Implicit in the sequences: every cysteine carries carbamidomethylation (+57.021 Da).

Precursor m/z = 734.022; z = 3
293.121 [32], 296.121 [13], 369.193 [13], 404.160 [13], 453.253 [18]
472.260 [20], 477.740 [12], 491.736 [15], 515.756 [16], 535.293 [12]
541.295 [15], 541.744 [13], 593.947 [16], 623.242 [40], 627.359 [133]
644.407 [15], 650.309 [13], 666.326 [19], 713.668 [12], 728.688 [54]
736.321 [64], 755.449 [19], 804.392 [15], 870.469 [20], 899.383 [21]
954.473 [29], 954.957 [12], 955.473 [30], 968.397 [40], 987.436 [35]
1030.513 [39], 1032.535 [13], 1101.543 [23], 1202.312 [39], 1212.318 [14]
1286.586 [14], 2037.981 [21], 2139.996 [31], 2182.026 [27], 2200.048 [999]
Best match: [Delta:H(2)C(2)]-HESENLYSIACDKPQQVR
How sure: 85%
Next best: anything else, probability 15%
Modifications: an acetaldehyde adduct on the N-terminus | Calculated monoisotopic mass: 2199.0379 Da | Share of listed intensity explained: 75% | Bond coverage: 9 of 17 | Neutral mass: 2199.044 Da | Order not shown by the fragments: H1-E2, S3-N5, S8-I9, P14-R18
Annotation: 293.121: b2, 404.160: internal CDK, 515.756: y8²⁺, 541.744: b9-NH3²⁺, 623.242: b5, 627.359: y5, 736.321: b6, 755.449: y6, 870.469: y7, 899.383: b7, 954.473: y16²⁺, 968.397: b8-H2O, 1030.513: y8, 1101.543: y9, 2200.048: p

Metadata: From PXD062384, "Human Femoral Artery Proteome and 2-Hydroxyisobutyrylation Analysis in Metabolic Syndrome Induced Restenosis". Species sampled: Homo sapiens. Protease used: trypsin. These spectra were measured on timsTOF Pro. Fragment m/z values are singly charged equivalents where a charge could be assigned, and as recorded otherwise.